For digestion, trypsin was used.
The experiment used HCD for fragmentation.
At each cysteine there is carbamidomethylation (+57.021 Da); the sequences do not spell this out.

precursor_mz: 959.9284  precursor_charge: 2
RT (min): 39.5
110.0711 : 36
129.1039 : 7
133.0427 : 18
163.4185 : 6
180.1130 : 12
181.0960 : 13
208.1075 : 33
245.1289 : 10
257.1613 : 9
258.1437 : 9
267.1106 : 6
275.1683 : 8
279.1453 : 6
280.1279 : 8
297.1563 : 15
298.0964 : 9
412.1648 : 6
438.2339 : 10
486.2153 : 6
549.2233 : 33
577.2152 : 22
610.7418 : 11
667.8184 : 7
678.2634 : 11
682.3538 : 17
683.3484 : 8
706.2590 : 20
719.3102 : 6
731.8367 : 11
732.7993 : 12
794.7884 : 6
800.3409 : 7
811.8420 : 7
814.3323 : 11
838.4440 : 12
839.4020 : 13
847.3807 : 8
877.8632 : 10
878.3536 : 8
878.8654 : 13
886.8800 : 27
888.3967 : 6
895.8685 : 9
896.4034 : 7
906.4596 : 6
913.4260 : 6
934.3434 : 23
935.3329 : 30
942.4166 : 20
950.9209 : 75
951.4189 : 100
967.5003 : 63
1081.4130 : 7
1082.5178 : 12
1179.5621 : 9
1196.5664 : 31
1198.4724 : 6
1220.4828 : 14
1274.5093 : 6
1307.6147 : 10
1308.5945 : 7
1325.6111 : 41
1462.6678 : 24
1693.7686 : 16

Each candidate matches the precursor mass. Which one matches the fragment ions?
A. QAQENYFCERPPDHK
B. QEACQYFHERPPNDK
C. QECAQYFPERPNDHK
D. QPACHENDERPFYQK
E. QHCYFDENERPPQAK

D, i.e. QPACHENDERPFYQK. Matches among the b and y ions: 3 for A, 1 for B, 1 for C, 16 for D and 1 for E.

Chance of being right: 0.99
What each peak is: H immonium (110.0711); C(cam) immonium (133.0427); b_2-H2O+ (208.1075); internal PF (245.1289); y_2-H2O+ (257.1613); y_2-NH3+ (258.1437); internal HE (267.1106); y_2+ (275.1683); b_3-H2O+ (279.1453); b_3-NH3+ (280.1279); b_3+ (297.1563); internal CH (298.0964); y_3+ (438.2339); b_5-NH3+ (577.2152); b_10-NH3++ (610.7418); y_5+ (682.3538); b_6-NH3+ (706.2590); y_11++ (731.8367); b_12-NH3++ (732.7993); y_12++ (811.8420); b_13-NH3++ (814.3323); y_6+ (838.4440); y_13++ (847.3807); b_14-H2O++ (877.8632); b_14-NH3++ (878.3536); b_14++ (886.8800); b_8-H2O+ (934.3434); b_8-NH3+ (935.3329); prec-H2O++ (950.9209); prec-NH3++ (951.4189); y_7+ (967.5003); b_9+ (1081.4130); y_8+ (1082.5178); y_9-NH3+ (1179.5621); y_9+ (1196.5664); b_10-NH3+ (1220.4828); y_10-H2O+ (1307.6147); y_10-NH3+ (1308.5945); y_10+ (1325.6111); y_11+ (1462.6678); y_13+ (1693.7686)